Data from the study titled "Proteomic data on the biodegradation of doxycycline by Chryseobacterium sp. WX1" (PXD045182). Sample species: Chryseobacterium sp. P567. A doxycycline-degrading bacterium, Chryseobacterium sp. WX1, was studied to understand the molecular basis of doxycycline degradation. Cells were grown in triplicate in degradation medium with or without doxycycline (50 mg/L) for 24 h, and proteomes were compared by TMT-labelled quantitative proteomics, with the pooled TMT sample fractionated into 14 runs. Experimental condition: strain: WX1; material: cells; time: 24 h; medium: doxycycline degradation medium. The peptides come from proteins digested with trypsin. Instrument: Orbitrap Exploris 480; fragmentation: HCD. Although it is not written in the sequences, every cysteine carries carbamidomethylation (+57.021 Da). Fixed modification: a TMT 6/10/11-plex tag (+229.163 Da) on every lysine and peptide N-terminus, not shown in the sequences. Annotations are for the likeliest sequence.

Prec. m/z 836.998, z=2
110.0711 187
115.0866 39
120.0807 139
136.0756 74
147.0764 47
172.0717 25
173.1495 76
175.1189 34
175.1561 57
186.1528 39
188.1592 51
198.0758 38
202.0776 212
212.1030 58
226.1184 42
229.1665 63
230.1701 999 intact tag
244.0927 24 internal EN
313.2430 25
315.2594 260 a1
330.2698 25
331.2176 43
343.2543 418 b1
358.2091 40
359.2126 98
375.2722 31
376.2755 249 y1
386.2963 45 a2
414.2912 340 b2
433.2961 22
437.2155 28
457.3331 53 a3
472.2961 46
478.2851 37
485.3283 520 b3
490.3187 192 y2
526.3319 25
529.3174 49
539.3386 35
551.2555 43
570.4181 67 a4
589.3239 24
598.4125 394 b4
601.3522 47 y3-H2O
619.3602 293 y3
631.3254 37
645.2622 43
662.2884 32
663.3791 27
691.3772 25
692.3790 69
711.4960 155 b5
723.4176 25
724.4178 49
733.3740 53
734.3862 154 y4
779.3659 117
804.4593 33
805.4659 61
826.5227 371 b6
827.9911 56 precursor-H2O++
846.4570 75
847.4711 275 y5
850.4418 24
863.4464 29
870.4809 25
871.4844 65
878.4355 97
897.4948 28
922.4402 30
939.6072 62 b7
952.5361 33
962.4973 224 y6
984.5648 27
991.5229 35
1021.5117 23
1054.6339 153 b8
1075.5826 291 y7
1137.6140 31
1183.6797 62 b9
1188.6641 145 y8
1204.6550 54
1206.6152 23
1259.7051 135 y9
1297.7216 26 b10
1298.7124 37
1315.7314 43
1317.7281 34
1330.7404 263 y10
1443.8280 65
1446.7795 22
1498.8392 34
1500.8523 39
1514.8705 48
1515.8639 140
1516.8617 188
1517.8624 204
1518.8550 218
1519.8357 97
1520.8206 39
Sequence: IAAIIDIDENK (99%)
Modifications: only the fixed ones
Molecular formula: C69[13C]8H131N15[15N]2O23
Theoretical neutral mass: 1671.9813 Da
Share of listed intensity explained: 60%
Bond coverage: 10 of 10
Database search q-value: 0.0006
Stretches of unproven order: none